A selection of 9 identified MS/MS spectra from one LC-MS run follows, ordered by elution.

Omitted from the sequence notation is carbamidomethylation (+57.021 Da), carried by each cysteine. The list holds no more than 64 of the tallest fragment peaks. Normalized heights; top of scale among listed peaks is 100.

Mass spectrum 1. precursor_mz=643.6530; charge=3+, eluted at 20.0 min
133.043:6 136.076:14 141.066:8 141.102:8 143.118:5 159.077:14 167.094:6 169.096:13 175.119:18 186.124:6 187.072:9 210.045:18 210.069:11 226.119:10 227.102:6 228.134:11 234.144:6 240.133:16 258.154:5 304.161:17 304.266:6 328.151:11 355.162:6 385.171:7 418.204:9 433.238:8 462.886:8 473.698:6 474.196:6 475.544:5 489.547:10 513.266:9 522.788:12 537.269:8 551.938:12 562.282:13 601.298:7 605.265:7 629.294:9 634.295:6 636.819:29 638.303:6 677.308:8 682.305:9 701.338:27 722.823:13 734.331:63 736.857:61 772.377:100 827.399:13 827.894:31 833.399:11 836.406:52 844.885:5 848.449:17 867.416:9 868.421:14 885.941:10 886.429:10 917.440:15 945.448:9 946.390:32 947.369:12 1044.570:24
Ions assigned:
175.119  y1 +R
304.161  y2 +E
418.204  y4 +GG
917.440  y9
537.269  y10 2+ +R
601.298  y11 2+ +Q
636.819  y12 2+ +A
701.338  y13 2+ +E
736.857  y14 2+ +A
772.377  y15 2+ +A
836.406  y16 2+ +Q
885.941  y17 2+ +V
159.077  b2 +AS
629.294  y6-NH3
827.399  y16-H2O 2+
827.894  y16-NH3 2+
141.066  b2-H2O
240.133  b3-H2O
187.072  EG internal
228.134  VQ internal
ID: ASVQAAEAQRPSSVEGGER (0.99)
Mass error: +1.2 ppm; From protein: Sec16 Sec23-binding domain-containing protein (TGGT1_294730, S7UIX0); Order not fixed by the main ion series: A1-S2, P11-E15

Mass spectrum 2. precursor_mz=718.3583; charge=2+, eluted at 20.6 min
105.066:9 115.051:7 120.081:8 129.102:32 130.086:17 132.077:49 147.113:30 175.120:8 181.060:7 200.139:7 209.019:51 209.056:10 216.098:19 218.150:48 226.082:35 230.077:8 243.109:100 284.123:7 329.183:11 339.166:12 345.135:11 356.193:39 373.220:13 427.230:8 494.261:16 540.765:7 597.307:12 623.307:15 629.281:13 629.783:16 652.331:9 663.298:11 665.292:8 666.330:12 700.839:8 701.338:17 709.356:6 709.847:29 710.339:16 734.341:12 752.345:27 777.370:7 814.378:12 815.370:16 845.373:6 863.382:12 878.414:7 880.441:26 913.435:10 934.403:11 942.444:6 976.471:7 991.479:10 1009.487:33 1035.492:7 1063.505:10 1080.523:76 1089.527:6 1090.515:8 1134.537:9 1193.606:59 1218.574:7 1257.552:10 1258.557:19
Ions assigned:
147.113  y1 +K
218.150  y2 +A
494.261  y4 +FE
623.307  y5 +E
752.345  y6 +E
880.441  y7 +K
1009.487  y8 +E
1080.523  y9 +A
540.765  y9 2+
1193.606  y10 +L
597.307  y10 2+
243.109  b2 +NQ
356.193  b3 +L
427.230  b4 +A
1089.527  b9
1218.574  b10 +E
129.102  y1-H2O
130.086  y1-NH3
200.139  y2-H2O
329.183  y3-H2O
734.341  y6-H2O
991.479  y8-H2O
1063.505  y9-NH3
652.331  y11-H2O 2+
226.082  b2-NH3
339.166  b3-NH3
709.356  prec-H2O 2+
709.847  prec-NH3 2+
120.081  imm(F)
ID: NQLAEKEEFEAK (0.99)
Mass error: +2.1 ppm; From protein: Heat shock protein HSP70 (TGGT1_273760, A0A125YP12); Order not fixed by the main ion series: N1-Q2

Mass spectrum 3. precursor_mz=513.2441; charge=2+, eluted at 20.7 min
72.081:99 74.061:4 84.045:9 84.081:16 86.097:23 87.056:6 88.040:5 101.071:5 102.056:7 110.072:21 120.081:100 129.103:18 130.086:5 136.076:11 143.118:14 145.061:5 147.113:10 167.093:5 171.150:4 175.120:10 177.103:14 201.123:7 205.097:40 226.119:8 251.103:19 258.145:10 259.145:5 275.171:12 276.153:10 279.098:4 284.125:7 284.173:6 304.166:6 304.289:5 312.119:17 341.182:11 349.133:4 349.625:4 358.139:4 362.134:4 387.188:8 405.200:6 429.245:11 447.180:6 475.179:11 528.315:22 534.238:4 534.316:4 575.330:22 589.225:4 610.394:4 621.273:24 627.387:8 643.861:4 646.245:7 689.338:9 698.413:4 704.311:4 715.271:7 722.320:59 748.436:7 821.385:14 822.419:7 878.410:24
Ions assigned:
147.113  y1 +K
276.153  y2 +E
405.200  y3 +E
534.238  y4 +E
621.273  y5 +S
722.320  y6 +T
821.385  y7 +V
878.410  y8 +G
205.097  b2 +FG
304.166  b3 +V
129.103  y1-H2O
130.086  y1-NH3
258.145  y2-H2O
387.188  y3-H2O
704.311  y6-H2O
177.103  a2
201.123  VT internal
72.081  imm(V)
74.061  imm(T)
84.045  imm(E-H2O)
84.081  imm(K-NH3)
102.056  imm(E)
120.081  imm(F)
ID: FGVTSEEEK (0.99)
Mass error: +2.3 ppm; From protein: SAP domain-containing protein (TGGT1_202870, S7W3P9); Order not fixed by the main ion series: none

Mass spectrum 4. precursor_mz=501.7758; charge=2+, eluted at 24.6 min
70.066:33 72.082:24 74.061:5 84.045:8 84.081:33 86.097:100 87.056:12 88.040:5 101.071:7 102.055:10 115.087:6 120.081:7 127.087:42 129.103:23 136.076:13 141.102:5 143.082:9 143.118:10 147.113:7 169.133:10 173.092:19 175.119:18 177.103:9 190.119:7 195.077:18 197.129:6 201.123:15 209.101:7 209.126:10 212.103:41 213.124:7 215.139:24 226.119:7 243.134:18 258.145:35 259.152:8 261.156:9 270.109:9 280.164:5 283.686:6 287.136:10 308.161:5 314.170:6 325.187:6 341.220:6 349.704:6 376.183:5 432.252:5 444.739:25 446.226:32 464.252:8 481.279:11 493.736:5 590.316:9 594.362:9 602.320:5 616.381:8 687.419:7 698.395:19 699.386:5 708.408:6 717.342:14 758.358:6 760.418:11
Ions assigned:
147.113  y1 +K
261.156  y2 +N
376.183  y3 +D
590.316  y5 +TI
760.418  y7 +AV
243.134  b2 +LE
314.170  b3 +A
129.103  y1-H2O
215.139  a2
72.082  imm(V)
74.061  imm(T)
84.045  imm(E-H2O)
84.081  imm(K-NH3)
86.097  imm(L/I)
87.056  imm(N)
88.040  imm(D)
102.055  imm(E)
ID: LEAVTIDNK (0.99)
Mass error: -2.3 ppm; From protein: Nucleosome assembly protein (Nap) protein (TGGT1_244110, S7UG11); Order not fixed by the main ion series: L1-E2, T5-I6

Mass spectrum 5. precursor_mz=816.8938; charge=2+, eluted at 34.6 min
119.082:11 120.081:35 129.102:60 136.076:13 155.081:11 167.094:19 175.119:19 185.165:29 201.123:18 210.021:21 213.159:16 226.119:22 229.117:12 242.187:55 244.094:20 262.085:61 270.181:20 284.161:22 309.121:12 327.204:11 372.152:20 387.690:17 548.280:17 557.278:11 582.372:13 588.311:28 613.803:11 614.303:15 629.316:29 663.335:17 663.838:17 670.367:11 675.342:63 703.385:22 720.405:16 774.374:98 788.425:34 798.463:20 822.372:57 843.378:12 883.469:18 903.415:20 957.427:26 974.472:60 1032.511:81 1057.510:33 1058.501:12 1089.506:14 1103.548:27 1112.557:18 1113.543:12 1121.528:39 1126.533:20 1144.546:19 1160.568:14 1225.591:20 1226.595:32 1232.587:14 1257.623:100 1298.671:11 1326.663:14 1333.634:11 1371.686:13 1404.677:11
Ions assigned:
175.119  y1 +R
588.311  y5
675.342  y6 +S
788.425  y7 +I
1103.548  y9 +EW
1232.587  y10 +E
1333.634  y11 +T
1404.677  y12 +A
229.117  b2 +EV
201.123  a2
ID: EVATEEWISPQSTR (0.90)
Mass error: -3.7 ppm; From protein: Transmembrane protein (TGGT1_313440, S7W1F7); Order not fixed by the main ion series: E1-V2, E6-W7, P10-T13
Likely co-fragmented peptide: TCIPGAPLPGGSDYAR/2 at m/z 816.40, with b2 262.085, y8 822.372, y10 1032.511, y12 1160.568, y13 1257.623

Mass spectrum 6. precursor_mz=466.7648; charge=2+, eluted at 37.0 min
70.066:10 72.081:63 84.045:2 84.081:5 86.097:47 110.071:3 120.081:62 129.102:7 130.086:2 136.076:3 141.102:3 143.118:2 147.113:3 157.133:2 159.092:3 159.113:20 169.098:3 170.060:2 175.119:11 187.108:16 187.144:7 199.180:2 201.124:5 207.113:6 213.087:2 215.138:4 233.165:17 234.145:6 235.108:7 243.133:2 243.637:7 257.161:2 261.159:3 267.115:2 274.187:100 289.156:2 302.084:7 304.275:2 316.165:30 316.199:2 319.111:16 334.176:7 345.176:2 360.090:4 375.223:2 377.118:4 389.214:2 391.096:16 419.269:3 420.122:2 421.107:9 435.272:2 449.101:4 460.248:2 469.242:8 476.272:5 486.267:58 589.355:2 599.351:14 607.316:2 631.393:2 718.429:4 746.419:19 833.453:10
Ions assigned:
175.119  y1 +R
274.187  y2 +V
389.214  y3 +D
486.267  y4 +P
243.637  y4 2+
599.351  y5 +I
746.419  y6 +F
833.453  y7 +S
187.108  b2 +VS
334.176  b3 +F
257.161  y2-NH3
469.242  y4-NH3
169.098  b2-H2O
316.165  b3-H2O
159.113  a2
207.113  SF-CO internal
213.087  PD internal
233.165  FI-CO internal
235.108  SF internal
261.159  FI internal
70.066  imm(P)
72.081  imm(V)
86.097  imm(L/I)
120.081  imm(F)
ID: VSFIPDVR (0.99)
Mass error: +2.5 ppm; From protein: Thioredoxin domain-containing protein (TGGT1_269950, S7V464); Order not fixed by the main ion series: none

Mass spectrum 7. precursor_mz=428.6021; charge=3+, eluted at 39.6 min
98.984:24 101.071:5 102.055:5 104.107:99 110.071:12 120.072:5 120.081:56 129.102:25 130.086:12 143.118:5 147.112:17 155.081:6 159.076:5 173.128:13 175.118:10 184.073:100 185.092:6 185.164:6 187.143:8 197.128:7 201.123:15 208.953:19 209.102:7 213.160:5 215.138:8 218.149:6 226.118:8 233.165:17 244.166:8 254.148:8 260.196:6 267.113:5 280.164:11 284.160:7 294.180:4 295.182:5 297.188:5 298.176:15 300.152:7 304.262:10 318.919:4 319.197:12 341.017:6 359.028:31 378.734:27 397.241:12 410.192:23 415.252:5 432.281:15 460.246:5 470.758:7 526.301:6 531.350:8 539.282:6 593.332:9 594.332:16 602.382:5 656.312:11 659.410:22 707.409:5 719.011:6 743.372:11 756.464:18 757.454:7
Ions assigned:
147.112  y1 +K
218.149  y2 +A
319.197  y3 +T
432.281  y4 +L
531.350  y5 +V
602.382  y6 +A
659.410  y7 +G
756.464  y8 +P
378.734  y8 2+
215.138  b2 +LT
415.252  b4 +TV
129.102  y1-H2O
130.086  y1-NH3
201.123  y2-NH3
197.128  b2-H2O
298.176  b3-H2O
397.241  b4-H2O
187.143  a2
226.118  PGA internal
ID: LTTVLPGAVLTAK (0.99)
Mass error: -1.2 ppm; From protein: SAG-related sequence SRS34A (TGGT1_271050, A0A125YVU5); Order not fixed by the main ion series: L1-T2, T3-V4

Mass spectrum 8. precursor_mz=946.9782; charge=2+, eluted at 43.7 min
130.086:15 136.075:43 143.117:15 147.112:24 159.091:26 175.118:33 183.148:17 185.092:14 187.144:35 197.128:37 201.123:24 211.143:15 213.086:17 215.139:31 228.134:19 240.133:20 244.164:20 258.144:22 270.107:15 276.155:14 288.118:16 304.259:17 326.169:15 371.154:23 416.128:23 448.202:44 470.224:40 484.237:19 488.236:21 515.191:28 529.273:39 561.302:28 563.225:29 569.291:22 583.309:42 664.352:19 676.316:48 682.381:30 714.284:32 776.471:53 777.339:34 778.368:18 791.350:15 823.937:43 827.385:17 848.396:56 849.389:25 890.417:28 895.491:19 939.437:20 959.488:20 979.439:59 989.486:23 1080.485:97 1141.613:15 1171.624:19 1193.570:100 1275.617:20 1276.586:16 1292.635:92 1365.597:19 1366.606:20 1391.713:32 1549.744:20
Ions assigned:
147.112  y1 +K
276.155  y2 +E
448.202  y4 +GD
563.225  y5 +D
676.316  y6 +L
848.396  y8 +AT
979.439  y9 +M
1080.485  y10 +T
1193.570  y11 +L
1292.635  y12 +V
1391.713  y13 +V
215.139  b2 +IT
130.086  y1-NH3
258.144  y2-H2O
1275.617  y12-NH3
197.128  b2-H2O
326.169  b3-H2O
484.237  b5-H2O
583.309  b6-H2O
682.381  b7-H2O
187.144  a2
201.123  TV internal
270.107  TEG-H2O internal
288.118  TEG internal
ID: ITEGTVVLTMATLDGDEK (0.99)
Mass error: -1.6 ppm; From protein: T-complex protein 1 subunit alpha (TGGT1_229990, A0A125YJ01); Order not fixed by the main ion series: I1-T2, E3-T5, A11-T12, G15-D16

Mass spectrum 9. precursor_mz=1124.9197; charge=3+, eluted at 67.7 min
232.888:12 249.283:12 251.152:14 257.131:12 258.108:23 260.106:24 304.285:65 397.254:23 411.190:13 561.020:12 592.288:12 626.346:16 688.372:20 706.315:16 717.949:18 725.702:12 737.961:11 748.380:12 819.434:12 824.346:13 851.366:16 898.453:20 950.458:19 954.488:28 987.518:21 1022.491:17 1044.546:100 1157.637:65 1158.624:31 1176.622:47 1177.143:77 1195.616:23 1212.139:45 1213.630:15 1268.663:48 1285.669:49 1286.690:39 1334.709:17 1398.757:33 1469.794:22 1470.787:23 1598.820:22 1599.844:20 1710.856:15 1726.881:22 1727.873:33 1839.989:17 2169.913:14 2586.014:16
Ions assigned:
397.254  y3 +HLK
688.372  y5 +YQ
987.518  y8 +AEV
1044.546  y9 +G
1157.637  y10 +I
1285.669  y11 +Q
1398.757  y12 +I
1469.794  y13 +A
1598.820  y14 +E
1726.881  y15 +Q
1839.989  y16 +I
1176.622  y22 2+
1212.139  y23 2+ +A
706.315  b6
950.458  b8 +MI
1268.663  y11-NH3
258.108  QE internal
260.106  MQ internal
1470.787  y13 13C
1727.873  y15 13C
ID: VAMQEFMIAPVGASTIQEAIQIGAEVYQHLK (0.90)
Mass error: +3.4 ppm; From protein: Enolase 2 (ENO2, Q9BPL7); Order not fixed by the main ion series: V1-F6, M7-I8, P10-T15, A24-V26, Y27-Q28, H29-K31

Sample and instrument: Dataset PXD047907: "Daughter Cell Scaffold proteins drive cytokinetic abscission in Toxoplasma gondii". The specimen is from Toxoplasma gondii GT1. The study characterises Daughter Cell Scaffold proteins (DCS1, DCS2, PP2A-B2/DCS3) needed for cytokinetic abscission in Toxoplasma gondii tachyzoites. HA-tagged auxin-degradable strains and the parental Tir1 strain were used in anti-HA co-immunoprecipitations, with input and bound fractions analysed by mass spectrometry to find interacting partners. Recorded for this sample: material: tachyzoites. The proteins underwent trypsin digestion. Instrument for these spectra: Q Exactive.